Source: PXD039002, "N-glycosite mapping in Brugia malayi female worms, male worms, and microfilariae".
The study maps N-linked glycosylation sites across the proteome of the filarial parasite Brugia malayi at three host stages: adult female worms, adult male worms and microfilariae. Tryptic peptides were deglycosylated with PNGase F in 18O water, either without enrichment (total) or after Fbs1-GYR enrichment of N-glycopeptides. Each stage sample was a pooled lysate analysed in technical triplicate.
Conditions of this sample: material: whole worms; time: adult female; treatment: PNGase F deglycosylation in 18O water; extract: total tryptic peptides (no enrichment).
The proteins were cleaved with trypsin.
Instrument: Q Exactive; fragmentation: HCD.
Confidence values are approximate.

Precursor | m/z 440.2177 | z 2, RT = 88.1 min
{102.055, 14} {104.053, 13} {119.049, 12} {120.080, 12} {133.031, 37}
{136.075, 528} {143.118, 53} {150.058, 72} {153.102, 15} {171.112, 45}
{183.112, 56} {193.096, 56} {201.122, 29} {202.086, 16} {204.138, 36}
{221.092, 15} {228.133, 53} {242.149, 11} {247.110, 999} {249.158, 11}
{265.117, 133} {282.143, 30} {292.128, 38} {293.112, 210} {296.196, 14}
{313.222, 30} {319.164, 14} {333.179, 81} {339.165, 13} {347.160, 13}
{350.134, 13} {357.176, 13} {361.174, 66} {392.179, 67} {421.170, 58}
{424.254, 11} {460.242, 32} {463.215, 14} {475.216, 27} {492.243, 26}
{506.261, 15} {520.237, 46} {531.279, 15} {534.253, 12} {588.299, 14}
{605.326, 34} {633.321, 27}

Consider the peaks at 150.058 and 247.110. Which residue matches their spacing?
The spacing of 97.052 matches proline (P), whose residue mass is 97.053.

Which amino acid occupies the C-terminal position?
M, methionine.

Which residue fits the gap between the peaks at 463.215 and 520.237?
The spacing comes out at 57.022. That corresponds to glycine (G), residue mass 57.021.

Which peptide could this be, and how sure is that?
  YEVAGIPM - 98%

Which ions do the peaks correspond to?
102.055	imm E
104.053	imm M
136.075	imm Y
143.118	internal-VA-CO
150.058	y1
171.112	internal-VA
228.133	internal-VAG
242.149	internal-AGI
247.110	y2
265.117	a2
293.112	b2
357.176	internal-EVAG
392.179	b3
463.215	b4
492.243	a5
520.237	b5
605.326	a6
633.321	b6

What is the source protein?
Thioredoxin (trx, Q8T4L1), residues 103 to 110; the same sequence is also encoded elsewhere (other genes: 2).